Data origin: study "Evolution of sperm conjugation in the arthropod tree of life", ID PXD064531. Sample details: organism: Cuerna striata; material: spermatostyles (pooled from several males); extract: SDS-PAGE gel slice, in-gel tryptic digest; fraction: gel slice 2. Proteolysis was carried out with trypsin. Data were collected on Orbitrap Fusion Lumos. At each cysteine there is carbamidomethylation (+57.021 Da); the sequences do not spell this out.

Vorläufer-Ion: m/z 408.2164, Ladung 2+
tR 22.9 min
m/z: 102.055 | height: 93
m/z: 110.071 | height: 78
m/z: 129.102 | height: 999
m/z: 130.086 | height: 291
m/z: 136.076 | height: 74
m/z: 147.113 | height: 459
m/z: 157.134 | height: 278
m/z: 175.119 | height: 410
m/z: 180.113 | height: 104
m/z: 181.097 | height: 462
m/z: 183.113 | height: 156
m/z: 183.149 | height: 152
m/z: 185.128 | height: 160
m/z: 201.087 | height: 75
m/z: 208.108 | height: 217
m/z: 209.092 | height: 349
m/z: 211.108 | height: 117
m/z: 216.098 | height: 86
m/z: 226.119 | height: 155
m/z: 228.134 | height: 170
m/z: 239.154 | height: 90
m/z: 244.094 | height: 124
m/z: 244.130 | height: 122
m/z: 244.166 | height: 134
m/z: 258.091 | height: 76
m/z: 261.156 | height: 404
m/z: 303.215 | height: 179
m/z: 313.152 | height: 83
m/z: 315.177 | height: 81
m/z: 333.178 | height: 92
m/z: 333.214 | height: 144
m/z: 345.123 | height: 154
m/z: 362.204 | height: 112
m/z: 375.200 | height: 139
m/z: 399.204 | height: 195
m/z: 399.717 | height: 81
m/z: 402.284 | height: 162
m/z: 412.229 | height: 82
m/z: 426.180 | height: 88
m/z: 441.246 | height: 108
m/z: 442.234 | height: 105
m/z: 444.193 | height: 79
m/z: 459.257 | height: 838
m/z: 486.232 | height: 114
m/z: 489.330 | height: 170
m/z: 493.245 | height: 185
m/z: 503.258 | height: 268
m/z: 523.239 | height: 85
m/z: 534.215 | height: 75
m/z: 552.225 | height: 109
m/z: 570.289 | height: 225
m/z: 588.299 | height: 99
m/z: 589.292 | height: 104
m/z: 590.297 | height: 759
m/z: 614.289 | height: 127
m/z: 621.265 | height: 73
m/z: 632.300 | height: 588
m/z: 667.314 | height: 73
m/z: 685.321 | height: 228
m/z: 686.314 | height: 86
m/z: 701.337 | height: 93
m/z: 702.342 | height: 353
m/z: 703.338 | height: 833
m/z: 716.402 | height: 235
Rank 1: INEPTNK (99%)
Modifications: none | Elemental formula: C34H58N10O13 | Error: -0.3 ppm | Explained intensity: 36% | Bonds covered: 6 of 6 | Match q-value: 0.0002 | Measured neutral mass: 814.418 Da | Order not shown by the fragments: none
Peak assignments:
y1: 147.113
y2: 261.156
y3: 362.204
y4: 459.257
y5: 588.299
y6: 702.342
b2: 228.134
y1-H2O: 129.102
y1-NH3: 130.086
y2-NH3: 244.130
y4-H2O: 441.246
y4-NH3: 442.234
y5-H2O: 570.289
y6-NH3: 685.321
b2-NH3: 211.108
int PTN: 313.152
imm. E: 102.055